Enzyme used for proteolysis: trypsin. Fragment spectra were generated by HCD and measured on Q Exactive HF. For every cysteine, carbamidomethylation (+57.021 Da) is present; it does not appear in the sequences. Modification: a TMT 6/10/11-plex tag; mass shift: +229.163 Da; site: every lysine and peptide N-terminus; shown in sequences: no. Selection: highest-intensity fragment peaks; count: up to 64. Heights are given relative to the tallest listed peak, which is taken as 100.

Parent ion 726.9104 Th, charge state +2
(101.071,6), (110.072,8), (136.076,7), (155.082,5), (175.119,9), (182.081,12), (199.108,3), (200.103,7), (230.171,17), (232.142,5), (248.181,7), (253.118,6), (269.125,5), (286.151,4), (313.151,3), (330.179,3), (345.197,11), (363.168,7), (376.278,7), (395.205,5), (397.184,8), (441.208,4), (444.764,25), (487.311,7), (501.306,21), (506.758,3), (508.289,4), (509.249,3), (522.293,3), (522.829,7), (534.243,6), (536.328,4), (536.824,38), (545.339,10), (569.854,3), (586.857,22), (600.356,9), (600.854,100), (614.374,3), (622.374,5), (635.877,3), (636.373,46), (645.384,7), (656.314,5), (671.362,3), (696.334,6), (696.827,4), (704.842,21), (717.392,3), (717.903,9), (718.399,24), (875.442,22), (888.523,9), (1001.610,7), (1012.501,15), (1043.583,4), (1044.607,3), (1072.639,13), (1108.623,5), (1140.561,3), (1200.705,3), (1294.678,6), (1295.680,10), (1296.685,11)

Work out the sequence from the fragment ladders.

With a charge of 2+, the precursor at m/z 726.9104 amounts to 1451.806 Da as a neutral molecule.

Beginning at water plus a proton (19.018), read the y ions from the C-terminus:
y1 182.081: +163.063 = Y
y2 253.118: +71.037 = A
y ion 1108.623: +855.505 = a stretch of undetermined residues
Intact peptide (MH+) less the final y ion: 344.19 = D with the terminal +229.16

b ladder, read from the N-terminal end, beginning with a proton (1.007):
b1 345.197: +344.190 = D with the terminal +229.16
b ion 888.523: +543.326 = a mass that would fit K(+229.16) + W
b ion 1001.610: +113.087 = L/I
b ion 1072.639: +71.029 = A
b ion 1200.705: +128.066 = Q
Step from the final b ion to the whole peptide (MH+ - H2O): 234.10 = a mass that would fit A + Y, or F + S, or H + P

Result: D[543.326]LAQAY, incomplete where a mass is shown. Any L could be I.

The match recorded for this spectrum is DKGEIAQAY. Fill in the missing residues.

543.326 = K[TMT6plex]GE (calculated 543.322)
The peptide's calculated mass is 1451.803 Da.

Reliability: 0.98
Fragment ions: 101.071 [immonium Q], 136.076 [immonium Y], 182.081 [y1], 200.103 [int. AQ], 230.171 [whole tag], 253.118 [y2], 345.197 [b1], 363.168 [y3-H2O], 444.764 [b4^2+], 501.306 [b5^2+], 536.824 [b6^2+], 600.854 [b7^2+], 636.373 [b8^2+], 717.903 [parent-H2O^2+], 718.399 [parent-NH3^2+], 888.523 [b4], 1001.610 [b5], 1072.639 [b6], 1108.623 [y8], 1200.705 [b7]